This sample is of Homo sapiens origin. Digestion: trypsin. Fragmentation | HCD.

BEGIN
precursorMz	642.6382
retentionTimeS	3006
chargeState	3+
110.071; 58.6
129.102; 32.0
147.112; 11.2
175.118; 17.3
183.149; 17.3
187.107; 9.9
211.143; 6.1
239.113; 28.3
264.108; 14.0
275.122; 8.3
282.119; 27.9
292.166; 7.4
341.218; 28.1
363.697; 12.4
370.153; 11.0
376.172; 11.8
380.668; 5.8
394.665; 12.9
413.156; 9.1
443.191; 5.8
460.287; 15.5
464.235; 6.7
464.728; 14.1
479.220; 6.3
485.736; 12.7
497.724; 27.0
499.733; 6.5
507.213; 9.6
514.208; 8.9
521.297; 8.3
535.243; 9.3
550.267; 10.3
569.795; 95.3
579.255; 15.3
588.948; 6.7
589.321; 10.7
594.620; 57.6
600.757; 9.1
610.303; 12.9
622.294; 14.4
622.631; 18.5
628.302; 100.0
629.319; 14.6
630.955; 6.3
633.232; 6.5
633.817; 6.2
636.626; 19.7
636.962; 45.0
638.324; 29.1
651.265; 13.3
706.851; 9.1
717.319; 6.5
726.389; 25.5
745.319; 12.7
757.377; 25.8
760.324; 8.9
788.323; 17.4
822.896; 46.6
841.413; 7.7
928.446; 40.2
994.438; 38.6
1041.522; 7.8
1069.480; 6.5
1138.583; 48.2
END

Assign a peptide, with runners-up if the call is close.
(carb)-THMTHHPISDHEATLR (99%)

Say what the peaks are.
175.118 is y1 | 460.287 is y4 | 726.389 is y6 | 363.697 is y6(2+) | 841.413 is y7 | 928.446 is y8 | 464.728 is y8(2+) | 1041.522 is y9 | 1138.583 is y10 | 569.795 is y10(2+) | 638.324 is y11(2+) | 706.851 is y12(2+) | 757.377 is y13(2+) | 822.896 is y14(2+) | 594.620 is y15(3+) | 282.119 is b2 | 413.156 is b3 | 514.208 is b4 | 651.265 is b5 | 788.323 is b6 | 394.665 is b6(2+) | 443.191 is b7(2+) | 499.733 is b8(2+) | 600.757 is b10(2+) | 629.319 is y11-H2O(2+) | 264.108 is b2-H2O | 760.324 is b13-H2O(2+) | 636.962 is precursor-NH3(3+) | 183.149 is int(PI-CO) | 211.143 is int(PI) | 239.113 is int(TH) | 275.122 is int(HH) | 370.153 is int(HMT) | 376.172 is int(THH) | 507.213 is int(HMTH) | 110.071 is imm. H